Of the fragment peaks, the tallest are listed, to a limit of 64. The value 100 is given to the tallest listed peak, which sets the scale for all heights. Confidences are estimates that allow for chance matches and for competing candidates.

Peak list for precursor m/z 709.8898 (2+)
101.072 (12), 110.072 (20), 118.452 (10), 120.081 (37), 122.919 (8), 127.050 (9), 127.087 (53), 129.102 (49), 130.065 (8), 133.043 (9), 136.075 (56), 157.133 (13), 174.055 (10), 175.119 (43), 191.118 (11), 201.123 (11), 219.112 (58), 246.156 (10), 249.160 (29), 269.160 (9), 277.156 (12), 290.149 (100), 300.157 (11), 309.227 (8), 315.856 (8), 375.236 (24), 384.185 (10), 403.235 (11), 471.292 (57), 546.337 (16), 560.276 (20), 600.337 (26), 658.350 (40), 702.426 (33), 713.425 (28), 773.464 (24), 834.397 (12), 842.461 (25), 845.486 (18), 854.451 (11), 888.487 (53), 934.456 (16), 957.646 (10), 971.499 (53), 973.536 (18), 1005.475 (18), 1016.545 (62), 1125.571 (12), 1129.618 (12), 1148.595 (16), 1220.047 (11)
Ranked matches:
#1 FAALQDAGVK[+43.0058]TVR, 0.90
Molecular formula: C62H103N19O19
Monoisotopic mass: 1417.7678 Da
Precursor mass error: -1.9 ppm
Share of listed intensity explained: 44%
Bond coverage: 9 of 12
Protein's organism: Pseudomonas aeruginosa
Precursor neutral mass: 1417.765 Da
Order not shown by the fragments: F1-A2, G8-V9, T11-V12
Fragment annotation: 101.072: imm Q; 120.081: imm F; 175.119: y1; 191.118: a2; 219.112: b2; 290.149: b3; 375.236: y3; 403.235: b4; 471.292: int VK[+43.0058]TV; 546.337: y4; 702.426: y6; 773.464: y7; 888.487: y8; 1016.545: y9

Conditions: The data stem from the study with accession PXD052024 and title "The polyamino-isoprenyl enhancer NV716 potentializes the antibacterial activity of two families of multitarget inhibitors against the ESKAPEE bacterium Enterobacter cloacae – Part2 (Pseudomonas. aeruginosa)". Source organism: Pseudomonas aeruginosa BWHPSA046. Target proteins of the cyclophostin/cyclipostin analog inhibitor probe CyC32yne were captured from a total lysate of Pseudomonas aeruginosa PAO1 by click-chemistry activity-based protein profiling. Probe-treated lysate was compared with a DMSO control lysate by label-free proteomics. Conditions of this sample: strain: PAO1; material: total cell lysate; extract: streptavidin enrichment of desthiobiotin-clicked proteins. The digestion used trypsin. The instrument was Q Exactive Plus. Fragments with a clear isotope pattern were recalculated as singly charged ions.